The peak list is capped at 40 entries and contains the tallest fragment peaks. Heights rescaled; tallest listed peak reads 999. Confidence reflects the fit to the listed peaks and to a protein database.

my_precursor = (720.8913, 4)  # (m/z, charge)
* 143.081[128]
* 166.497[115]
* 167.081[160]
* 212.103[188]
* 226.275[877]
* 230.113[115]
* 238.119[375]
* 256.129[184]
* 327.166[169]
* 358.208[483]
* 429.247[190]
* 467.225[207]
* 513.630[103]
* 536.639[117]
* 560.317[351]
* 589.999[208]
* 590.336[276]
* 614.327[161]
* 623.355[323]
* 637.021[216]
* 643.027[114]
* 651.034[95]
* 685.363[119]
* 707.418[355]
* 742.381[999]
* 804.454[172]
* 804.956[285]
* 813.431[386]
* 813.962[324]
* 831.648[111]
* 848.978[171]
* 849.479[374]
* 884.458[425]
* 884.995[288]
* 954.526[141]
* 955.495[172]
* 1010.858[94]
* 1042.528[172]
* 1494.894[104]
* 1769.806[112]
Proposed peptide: RPAGNKPLPVSAGPVPSAAASAAAGAANAPNK
Confidence: high
Not ruled out: nothing close
Share of listed intensity explained: 60%; Bonds covered: 13 of 31; Source protein: RRM domain-containing protein (CHLRE_13g566700v5, A0A2K3CZB9); Location: 119-150; Organism: Chlamydomonas reinhardtii; Precursor neutral mass: 2879.536 Da; Order not fixed by the main ion series: R1-G13, P14-P16, S17-A18, A27-N28, P30-K32
Annotated peaks: 143.081 is int(AA) | 212.103 is int(PN) | 230.113 is int(SAA) | 238.119 is int(PSA-H2O) | 256.129 is int(PSA) | 327.166 is int(PSAA) | 358.208 is y3 | 429.247 is y4 | 513.630 is b16^3 | 589.999 is b19^3 | 590.336 is b19^3+i | 614.327 is y6 | 623.355 is b13^2 | 685.363 is y7 | 742.381 is y8 | 804.454 is b17-H2O^2 | 804.956 is b17-NH3^2 | 813.431 is y9 | 848.978 is b18^2 | 884.458 is y10 | 954.526 is b21-H2O^2 | 955.495 is y11 | 1042.528 is y12

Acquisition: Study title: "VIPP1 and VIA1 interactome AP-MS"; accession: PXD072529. The study covers Synechocystis sp. PCC 6803 and Chlamydomonas reinhardtii. Proteolytic enzyme: trypsin. MS2 fragmentation method: HCD.